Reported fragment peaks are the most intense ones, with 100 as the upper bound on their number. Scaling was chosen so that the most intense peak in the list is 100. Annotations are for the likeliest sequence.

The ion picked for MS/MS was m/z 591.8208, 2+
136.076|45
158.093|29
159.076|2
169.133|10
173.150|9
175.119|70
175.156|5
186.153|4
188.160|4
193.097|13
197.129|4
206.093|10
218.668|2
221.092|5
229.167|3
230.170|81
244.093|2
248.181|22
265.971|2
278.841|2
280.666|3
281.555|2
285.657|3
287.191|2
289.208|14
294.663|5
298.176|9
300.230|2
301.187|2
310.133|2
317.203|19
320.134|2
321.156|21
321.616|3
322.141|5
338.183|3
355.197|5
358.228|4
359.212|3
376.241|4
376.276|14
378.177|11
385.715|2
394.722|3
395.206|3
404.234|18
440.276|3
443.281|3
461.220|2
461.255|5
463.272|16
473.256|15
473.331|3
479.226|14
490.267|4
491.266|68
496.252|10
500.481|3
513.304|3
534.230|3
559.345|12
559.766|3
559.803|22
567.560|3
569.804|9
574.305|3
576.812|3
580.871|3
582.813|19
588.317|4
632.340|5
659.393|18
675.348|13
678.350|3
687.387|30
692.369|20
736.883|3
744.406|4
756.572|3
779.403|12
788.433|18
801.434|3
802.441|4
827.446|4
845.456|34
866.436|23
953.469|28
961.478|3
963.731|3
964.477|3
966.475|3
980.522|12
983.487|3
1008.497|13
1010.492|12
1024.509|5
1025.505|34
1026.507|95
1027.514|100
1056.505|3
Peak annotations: 136.076 Y immonium | 158.093 y1-NH3 | 159.076 internal TG | 169.133 internal PV-CO | 175.119 y1 | 193.097 internal GY-CO | 197.129 internal PV | 221.092 internal GY | 230.170 intact tag | 289.208 a1 | 298.176 internal PVT | 317.203 b1 | 321.156 y2-NH3 | 322.141 internal TGY | 338.183 y2 | 355.197 internal PVTG | 376.241 a2 | 378.177 y3-NH3 | 395.206 y3 | 404.234 b2 | 463.272 a3 | 473.256 b3-H2O | 479.226 y4-NH3 | 491.266 b3 | 496.252 y4 | 582.813 prec-H2O²⁺ | 588.317 b4 | 659.393 a5 | 675.348 y6-NH3 | 687.387 b5 | 692.369 y6 | 779.403 y7 | 788.433 b6 | 827.446 b7-H2O | 845.456 b7 | 866.436 y8
Sequence: [TMT6plex]-SSSPVTGYR
Reliability: high
Formula: C48[13C]4H84N13[15N]O17; Theoretical neutral mass: 1181.6243 Da; Precursor mass error: +2.3 ppm; Share of listed intensity explained: 56%; From protein: Fibronectin (FN1, P02751); Location: 1656-1664; Peptide ends: one end was not made by the enzyme; Stretches of unproven order: none

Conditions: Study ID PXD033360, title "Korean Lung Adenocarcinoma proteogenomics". This one is from Homo sapiens. Sample conditions: material: lung tissue; clinical group: never-smoker lung adenocarcinoma without EGFR or ALK alteration; extract: tryptic peptides, high-pH reversed-phase fraction, global proteome; fraction: 7. Peptides were produced with trypsin as the protease. Instrument = Q Exactive; fragmentation = HCD.